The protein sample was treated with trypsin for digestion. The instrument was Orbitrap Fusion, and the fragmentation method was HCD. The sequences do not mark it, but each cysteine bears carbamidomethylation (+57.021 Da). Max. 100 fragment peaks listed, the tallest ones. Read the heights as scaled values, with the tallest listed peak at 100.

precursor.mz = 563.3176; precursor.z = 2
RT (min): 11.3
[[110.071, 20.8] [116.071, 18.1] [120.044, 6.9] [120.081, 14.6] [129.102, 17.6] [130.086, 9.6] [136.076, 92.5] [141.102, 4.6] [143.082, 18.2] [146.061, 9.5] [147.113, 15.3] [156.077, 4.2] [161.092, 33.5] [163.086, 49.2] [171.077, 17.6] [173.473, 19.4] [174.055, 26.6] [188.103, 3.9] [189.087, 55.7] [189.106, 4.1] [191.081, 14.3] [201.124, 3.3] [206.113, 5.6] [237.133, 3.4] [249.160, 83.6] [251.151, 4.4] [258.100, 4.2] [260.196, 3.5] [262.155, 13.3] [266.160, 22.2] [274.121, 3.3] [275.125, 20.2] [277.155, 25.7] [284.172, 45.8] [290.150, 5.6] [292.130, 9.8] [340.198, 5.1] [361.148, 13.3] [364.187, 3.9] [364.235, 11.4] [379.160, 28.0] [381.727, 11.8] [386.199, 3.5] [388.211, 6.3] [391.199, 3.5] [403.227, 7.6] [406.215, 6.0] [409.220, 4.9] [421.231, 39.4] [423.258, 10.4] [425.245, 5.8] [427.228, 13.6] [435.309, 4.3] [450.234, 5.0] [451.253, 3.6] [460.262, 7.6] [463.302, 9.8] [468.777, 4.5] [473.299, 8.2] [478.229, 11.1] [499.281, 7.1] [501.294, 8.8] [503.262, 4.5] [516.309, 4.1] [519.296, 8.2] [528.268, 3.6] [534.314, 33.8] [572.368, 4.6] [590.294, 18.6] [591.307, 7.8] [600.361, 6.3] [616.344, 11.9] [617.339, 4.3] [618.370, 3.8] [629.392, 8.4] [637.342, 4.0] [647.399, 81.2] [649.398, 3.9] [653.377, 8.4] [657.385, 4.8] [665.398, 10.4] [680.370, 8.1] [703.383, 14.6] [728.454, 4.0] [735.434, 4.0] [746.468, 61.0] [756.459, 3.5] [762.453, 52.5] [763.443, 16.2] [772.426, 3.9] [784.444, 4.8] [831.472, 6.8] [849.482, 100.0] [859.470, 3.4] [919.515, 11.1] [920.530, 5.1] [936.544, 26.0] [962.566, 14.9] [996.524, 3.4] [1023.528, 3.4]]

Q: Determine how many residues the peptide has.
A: Number of residues: 8.

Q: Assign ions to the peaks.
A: {"147.113": "y1", "260.196": "y2", "423.258": "y3", "665.398": "y4", "762.453": "y5", "381.727": "y5++", "849.482": "y6", "425.245": "y6++", "962.566": "y7", "277.155": "b2", "364.187": "b3", "703.383": "b5", "129.102": "y1-H2O", "130.086": "y1-NH3", "831.472": "y6-H2O", "249.160": "a2", "409.220": "internal-SPK[GG]-H2O", "427.228": "internal-SPK[GG]", "503.262": "internal-PK[GG]Y", "519.296": "internal-K[GG]YI", "590.294": "internal-SPK[GG]Y", "616.344": "internal-PK[GG]YI", "136.076": "imm(Y)"}

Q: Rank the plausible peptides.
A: YLSPK[GG]YIK
ID confidence: 99%
Not ruled out: none close

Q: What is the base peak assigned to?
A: m/z: 849.482 | Ion: y6 | Description: the last 6 residues (SPKYIK), charge 1+

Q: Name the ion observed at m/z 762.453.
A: The peak at m/z 762.453 belongs to y5, i.e. the last 5 residues (PKYIK), charge 1+.